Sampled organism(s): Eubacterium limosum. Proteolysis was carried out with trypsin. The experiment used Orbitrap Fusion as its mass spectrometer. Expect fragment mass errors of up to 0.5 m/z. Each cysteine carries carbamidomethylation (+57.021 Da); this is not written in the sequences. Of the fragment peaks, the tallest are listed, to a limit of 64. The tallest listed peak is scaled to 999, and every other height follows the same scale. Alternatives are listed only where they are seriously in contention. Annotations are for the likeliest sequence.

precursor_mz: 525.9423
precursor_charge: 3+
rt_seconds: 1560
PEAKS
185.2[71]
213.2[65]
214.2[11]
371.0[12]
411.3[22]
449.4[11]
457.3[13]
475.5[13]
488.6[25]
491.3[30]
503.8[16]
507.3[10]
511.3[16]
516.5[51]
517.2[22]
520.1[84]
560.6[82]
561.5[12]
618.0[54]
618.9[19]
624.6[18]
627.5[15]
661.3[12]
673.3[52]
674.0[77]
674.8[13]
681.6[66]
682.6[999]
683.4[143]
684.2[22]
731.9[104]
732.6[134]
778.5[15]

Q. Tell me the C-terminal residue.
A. R, that is, arginine.

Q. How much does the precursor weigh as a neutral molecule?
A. 1574.805 Da = 3 × (m/z − 1.00728).

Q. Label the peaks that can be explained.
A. {"411.3": "y_3", "560.6": "y_9++", "618.0": "y_10++", "682.6": "y_11++", "731.9": "y_12++", "488.6": "y_12+++", "213.2": "b_2", "673.3": "y_11-H2O++", "185.2": "a_2", "520.1": "parent-H2O+++"}

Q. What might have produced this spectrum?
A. IVEDIHELTDHVR
Confidence in the match: firm

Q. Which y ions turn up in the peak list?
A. y3, y9, y10, y11 and y12.